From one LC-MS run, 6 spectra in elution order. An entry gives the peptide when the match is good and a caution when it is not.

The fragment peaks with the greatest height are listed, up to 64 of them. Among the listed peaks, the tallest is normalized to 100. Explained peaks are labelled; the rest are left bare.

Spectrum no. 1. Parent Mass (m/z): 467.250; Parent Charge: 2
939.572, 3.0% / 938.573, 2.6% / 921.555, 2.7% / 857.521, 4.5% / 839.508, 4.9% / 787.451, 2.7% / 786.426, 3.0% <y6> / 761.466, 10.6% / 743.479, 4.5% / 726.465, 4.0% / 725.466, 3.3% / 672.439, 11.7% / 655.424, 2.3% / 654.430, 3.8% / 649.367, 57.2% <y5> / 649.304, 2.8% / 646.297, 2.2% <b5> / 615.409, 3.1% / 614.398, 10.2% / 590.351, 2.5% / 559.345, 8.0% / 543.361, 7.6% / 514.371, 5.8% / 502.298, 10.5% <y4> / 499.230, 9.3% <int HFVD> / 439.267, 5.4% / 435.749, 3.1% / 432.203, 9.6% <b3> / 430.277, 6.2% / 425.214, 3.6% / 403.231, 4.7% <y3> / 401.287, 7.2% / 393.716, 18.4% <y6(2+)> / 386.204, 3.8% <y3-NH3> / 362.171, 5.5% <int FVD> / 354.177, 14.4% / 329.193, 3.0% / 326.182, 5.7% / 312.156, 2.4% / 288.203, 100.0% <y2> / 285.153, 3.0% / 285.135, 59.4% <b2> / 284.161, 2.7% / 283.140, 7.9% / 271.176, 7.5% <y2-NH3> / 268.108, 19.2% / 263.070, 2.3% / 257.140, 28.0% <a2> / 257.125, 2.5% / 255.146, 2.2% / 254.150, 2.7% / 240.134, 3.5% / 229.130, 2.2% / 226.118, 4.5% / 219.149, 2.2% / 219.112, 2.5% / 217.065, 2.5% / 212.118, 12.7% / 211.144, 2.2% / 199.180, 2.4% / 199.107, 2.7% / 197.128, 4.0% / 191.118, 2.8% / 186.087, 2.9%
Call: FHFVDLR
Confidence in the match: confident, 98%

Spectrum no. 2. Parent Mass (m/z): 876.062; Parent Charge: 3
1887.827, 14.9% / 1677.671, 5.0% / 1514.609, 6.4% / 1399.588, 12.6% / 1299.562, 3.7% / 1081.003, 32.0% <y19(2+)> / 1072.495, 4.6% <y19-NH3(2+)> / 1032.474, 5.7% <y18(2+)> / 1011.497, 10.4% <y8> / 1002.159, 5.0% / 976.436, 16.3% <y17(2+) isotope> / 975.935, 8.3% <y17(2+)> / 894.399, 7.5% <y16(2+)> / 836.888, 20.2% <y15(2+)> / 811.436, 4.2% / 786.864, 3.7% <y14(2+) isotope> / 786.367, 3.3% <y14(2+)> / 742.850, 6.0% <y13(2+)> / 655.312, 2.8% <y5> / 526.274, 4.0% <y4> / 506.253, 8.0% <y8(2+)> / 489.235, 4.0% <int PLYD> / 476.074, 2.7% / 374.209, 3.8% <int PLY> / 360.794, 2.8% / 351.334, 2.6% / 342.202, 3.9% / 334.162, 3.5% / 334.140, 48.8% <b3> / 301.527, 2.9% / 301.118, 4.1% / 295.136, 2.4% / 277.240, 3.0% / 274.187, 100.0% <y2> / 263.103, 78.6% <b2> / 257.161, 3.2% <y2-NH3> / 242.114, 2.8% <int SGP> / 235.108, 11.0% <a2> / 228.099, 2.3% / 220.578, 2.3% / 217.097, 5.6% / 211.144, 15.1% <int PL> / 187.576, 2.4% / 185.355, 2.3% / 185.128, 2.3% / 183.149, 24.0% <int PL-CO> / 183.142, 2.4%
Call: FDAMPLYDTSGPFGDAEREHDVR selected as M+1
Confidence in the match: confident, 99%

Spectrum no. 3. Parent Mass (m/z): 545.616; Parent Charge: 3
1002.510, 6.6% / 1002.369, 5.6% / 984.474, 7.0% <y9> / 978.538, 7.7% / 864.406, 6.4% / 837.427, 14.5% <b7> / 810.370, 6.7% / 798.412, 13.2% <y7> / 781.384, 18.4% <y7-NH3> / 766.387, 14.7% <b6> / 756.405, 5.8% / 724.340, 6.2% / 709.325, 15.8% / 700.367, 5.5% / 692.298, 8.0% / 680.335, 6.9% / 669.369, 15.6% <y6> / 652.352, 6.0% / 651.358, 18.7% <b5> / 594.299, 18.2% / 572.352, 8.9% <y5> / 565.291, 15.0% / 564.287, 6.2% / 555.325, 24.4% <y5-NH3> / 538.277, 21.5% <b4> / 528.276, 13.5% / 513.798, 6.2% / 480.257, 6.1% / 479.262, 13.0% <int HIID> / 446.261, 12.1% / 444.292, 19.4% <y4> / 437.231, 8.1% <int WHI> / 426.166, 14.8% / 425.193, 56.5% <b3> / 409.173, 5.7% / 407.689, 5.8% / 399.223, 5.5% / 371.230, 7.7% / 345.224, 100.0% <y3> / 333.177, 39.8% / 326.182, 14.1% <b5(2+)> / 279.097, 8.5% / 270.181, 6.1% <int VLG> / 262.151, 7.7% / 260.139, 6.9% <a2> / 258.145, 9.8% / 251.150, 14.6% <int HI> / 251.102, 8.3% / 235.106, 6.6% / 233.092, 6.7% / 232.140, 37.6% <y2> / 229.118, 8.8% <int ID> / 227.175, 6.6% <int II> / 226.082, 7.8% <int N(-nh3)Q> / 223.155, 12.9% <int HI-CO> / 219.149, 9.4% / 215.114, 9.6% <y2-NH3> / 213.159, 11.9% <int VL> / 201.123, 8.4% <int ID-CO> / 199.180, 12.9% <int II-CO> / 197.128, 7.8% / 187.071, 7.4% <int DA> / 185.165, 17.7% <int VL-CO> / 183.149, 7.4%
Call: TWHIIDAEN(-nh3)QVLGR
Confidence in the match: likely, 70%
Alternatives: TWHIIDAENQ(-nh3)VLGR [unlikely, 5%]; anything else [unlikely, 25%]
The peaks do not settle the modification site.

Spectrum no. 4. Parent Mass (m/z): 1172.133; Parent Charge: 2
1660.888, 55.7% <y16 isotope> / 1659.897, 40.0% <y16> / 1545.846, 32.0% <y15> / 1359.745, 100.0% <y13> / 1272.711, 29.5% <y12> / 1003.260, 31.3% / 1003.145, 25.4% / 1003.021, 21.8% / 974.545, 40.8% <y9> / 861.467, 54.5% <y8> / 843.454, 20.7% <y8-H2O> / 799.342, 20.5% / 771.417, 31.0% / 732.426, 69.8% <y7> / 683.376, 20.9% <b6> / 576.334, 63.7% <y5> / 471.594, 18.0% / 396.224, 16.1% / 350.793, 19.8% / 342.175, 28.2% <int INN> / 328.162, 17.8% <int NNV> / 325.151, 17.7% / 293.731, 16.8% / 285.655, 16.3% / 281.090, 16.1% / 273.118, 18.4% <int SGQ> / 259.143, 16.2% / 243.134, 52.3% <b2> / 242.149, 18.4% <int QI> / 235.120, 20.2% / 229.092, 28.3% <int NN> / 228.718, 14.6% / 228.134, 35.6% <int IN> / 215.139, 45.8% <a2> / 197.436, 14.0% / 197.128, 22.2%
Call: EIINNVNSVSGQIIEGVTNTLK selected as M+1
Confidence in the match: probable, 90%

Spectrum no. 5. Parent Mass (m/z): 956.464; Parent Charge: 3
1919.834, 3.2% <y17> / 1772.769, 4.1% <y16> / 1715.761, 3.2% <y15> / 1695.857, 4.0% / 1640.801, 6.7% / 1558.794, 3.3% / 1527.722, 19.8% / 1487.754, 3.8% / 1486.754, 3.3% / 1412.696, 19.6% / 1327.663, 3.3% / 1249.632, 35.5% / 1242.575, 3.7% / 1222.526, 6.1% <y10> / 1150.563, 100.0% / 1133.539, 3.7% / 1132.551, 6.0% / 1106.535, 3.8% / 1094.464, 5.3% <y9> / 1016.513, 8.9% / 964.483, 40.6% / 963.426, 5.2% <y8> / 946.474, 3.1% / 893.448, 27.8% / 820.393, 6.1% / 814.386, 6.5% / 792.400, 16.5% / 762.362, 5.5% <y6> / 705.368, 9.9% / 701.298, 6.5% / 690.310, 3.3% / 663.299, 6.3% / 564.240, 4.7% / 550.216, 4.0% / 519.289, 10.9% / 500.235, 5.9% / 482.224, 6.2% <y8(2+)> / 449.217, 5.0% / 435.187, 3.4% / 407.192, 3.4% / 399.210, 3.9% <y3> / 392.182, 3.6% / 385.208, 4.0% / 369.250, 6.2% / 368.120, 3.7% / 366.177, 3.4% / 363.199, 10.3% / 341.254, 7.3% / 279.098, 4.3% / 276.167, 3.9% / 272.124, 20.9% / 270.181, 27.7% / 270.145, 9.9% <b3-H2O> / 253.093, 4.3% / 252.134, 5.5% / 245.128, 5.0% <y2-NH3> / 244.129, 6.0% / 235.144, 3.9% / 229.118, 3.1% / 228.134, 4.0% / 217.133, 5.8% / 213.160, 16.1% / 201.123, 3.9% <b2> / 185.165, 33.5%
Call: ISSVPFFGLFGSSGYVQMNSFSEHSR
Confidence in the match: probable, 90%

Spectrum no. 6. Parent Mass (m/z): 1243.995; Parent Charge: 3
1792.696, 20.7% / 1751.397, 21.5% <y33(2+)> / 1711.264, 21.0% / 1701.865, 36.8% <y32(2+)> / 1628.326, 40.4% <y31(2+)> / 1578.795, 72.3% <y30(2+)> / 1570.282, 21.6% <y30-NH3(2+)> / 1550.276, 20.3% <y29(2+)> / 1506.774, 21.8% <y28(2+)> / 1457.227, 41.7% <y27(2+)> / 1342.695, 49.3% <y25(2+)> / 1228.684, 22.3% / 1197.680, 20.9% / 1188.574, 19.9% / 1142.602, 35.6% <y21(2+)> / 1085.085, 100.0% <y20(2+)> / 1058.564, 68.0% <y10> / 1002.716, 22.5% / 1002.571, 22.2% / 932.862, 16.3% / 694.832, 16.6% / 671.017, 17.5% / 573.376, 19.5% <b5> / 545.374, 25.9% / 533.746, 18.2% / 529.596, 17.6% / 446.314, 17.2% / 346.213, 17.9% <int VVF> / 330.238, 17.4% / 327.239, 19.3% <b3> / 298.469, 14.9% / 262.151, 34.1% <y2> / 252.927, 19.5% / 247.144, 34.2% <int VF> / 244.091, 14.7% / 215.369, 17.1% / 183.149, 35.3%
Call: KVVFVGSVNDITADDLRTEAEQLGIPVGGFLPESR selected as M+1
Confidence in the match: probable, 90%

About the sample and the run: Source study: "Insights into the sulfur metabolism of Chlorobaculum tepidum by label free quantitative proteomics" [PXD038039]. Taxon: Chlorobaculum tepidum TLS. Sample details: material: whole cell lysate; time: 20 hours post incubation. Digestion protease: trypsin. The data were collected using HCD fragmentation.